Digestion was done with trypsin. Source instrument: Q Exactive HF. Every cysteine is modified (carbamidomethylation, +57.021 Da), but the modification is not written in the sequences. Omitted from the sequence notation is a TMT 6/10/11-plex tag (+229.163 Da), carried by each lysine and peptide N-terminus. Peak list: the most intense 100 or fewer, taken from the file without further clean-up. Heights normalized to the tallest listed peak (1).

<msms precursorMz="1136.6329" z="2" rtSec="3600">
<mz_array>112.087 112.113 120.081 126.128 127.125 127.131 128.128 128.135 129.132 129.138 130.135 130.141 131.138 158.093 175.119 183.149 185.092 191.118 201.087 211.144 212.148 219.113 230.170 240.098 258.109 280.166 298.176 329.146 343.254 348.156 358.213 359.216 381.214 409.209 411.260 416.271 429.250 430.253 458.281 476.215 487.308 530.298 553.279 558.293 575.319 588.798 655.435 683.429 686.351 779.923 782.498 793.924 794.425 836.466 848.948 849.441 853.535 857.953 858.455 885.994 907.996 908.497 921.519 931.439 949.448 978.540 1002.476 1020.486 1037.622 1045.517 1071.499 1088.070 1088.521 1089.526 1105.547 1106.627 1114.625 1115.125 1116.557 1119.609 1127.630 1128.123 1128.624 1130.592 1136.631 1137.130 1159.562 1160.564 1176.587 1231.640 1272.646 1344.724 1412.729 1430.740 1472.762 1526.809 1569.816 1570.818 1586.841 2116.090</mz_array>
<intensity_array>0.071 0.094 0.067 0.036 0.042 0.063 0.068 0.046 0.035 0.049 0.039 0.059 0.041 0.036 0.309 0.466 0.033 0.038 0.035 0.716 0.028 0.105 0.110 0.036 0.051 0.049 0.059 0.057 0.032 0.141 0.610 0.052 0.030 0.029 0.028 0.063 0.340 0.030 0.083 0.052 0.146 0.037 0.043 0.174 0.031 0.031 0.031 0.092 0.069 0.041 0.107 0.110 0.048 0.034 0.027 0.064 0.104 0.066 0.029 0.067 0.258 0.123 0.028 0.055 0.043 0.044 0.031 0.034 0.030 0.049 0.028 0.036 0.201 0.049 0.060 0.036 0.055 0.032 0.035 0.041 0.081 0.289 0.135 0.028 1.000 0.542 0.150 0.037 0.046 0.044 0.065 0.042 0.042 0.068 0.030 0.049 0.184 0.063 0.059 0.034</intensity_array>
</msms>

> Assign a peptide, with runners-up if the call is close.
IDTVNRITGNASSIVANAAR
Confidence in the match: 99%

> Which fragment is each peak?
175.119 = y1, 1130.592 = y12, 1231.640 = y13, 1344.724 = y14, 907.996 = y18++, 343.254 = b1, 458.281 = b2, 779.923 = b13++, 836.466 = b14++, 885.994 = b15++, 921.519 = b16++, 978.540 = b17++, 158.093 = y1-NH3, 1127.630 = p-H2O++, 1128.123 = p-NH3++, 1136.631 = p++, 112.087 = immonium R-NH3, 230.170 = cleaved tag, 126.128 = tag reporter, 127.125 = tag reporter, 127.131 = tag reporter, 128.128 = tag reporter, 128.135 = tag reporter, 129.132 = tag reporter, 129.138 = tag reporter, 130.135 = tag reporter, 130.141 = tag reporter, 131.138 = tag reporter, 908.497 = y18++ 13C, 1128.624 = p-NH3++ 13C, 1137.130 = p++ 13C

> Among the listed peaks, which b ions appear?
b1, b2, b13, b14, b15, b16 and b17.

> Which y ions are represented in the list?
y1, y12, y13, y14 and y18.

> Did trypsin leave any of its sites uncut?
1 missed, following R6.

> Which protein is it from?
C-phycocyanin beta subunit (cpcB1, P06539), residues 39 to 58 (other genes whose proteins hold it: 1).